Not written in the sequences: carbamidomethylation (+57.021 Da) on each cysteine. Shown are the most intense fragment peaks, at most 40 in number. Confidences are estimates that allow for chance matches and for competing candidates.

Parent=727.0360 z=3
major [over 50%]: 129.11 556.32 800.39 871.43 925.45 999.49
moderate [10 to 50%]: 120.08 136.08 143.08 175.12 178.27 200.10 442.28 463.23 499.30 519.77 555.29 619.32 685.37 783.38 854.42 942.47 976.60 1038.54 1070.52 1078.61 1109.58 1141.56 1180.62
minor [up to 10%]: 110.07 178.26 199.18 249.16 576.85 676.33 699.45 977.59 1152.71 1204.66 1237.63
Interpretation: AAVDAFHAAAIAAGAADEGGPGLR
Match confidence: confident, 99%
Alternative assignments: -
PTMs: none
Calculated mass: 2178.0818 Da
Cleavages seen: 15 of 23
Measured neutral mass: 2178.086 Da
Fragment annotation:
| m/z | ion |
|---|---|
| 175.12 | y1 |
| 442.28 | y4 |
| 499.30 | y5 |
| 556.32 | y6 |
| 685.37 | y7 |
| 800.39 | y8 |
| 871.43 | y9 |
| 942.47 | y10 |
| 999.49 | y11 |
| 1070.52 | y12 |
| 1141.56 | y13 |
| 143.08 | b2 |
| 783.38 | b8 |
| 854.42 | b9 |
| 925.45 | b10 |
| 463.23 | b10++ |
| 1038.54 | b11 |
| 519.77 | b11++ |
| 1109.58 | b12 |
| 555.29 | b12++ |
| 1180.62 | b13 |
| 1237.63 | b14 |
| 619.32 | b14++ |
| 200.10 | int. AAG |
| 110.07 | imm. H |
| 120.08 | imm. F |

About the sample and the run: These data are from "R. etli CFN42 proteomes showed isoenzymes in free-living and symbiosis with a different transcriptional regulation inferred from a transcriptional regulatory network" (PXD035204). Organism(s): Rhizobium etli CFN 42. Conditions of this sample: strain: CFN42; material: free-living cells; setting: free-living culture; time: 6 h growth; medium: minimal medium with ammonium chloride and succinate. Cleavage enzyme: trypsin. For these measurements the instrument was LTQ and fragmentation was done by HCD.